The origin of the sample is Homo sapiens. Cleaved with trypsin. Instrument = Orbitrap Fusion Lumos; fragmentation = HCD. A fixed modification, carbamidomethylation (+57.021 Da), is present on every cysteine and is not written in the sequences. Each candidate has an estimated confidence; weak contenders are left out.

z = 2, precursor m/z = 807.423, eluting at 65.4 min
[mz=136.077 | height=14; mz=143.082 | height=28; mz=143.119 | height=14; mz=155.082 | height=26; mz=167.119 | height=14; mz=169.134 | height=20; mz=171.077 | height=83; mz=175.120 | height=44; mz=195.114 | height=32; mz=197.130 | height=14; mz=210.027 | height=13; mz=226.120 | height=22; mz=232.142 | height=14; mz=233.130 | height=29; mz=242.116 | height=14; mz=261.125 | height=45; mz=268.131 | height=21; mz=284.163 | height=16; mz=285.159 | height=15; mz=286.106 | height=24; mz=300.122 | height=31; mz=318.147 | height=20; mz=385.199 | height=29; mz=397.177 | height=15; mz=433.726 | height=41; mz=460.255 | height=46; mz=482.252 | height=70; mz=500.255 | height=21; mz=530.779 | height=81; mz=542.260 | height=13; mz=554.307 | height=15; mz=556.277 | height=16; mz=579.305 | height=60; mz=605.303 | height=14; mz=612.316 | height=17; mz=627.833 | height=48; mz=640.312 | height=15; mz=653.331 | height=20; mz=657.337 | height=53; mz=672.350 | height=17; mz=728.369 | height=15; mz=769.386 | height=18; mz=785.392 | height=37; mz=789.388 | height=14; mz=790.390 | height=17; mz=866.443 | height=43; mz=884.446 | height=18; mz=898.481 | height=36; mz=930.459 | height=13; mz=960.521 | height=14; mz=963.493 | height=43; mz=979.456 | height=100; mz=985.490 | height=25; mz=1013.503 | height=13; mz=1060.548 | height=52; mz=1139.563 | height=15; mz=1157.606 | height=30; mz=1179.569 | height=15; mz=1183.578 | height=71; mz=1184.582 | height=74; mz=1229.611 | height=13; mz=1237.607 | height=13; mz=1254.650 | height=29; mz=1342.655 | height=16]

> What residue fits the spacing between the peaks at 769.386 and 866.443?
The difference is 97.057, which corresponds to proline (P), residue mass 97.053.

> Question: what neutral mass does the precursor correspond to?
1612.831 Da, calculated as (m/z − 1.00728) × 2.

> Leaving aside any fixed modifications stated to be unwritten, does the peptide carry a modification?
Nope.

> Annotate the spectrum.
136.077: Y immonium, 167.119: internal PP-CO, 169.134: internal VP-CO, 175.120: y1, 195.114: internal PP, 197.130: internal VP, 233.130: a2, 261.125: b2, 385.199: y7^2, 433.726: y8^2, 460.255: y4, 482.252: y9^2, 530.779: y10^2, 554.307: b5, 579.305: y11^2, 627.833: y12^2, 769.386: y7, 866.443: y8, 963.493: y9, 1060.548: y10, 1157.606: y11, 1254.650: y12

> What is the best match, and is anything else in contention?
1) PYVPPPPPPPDGLDR: 0.99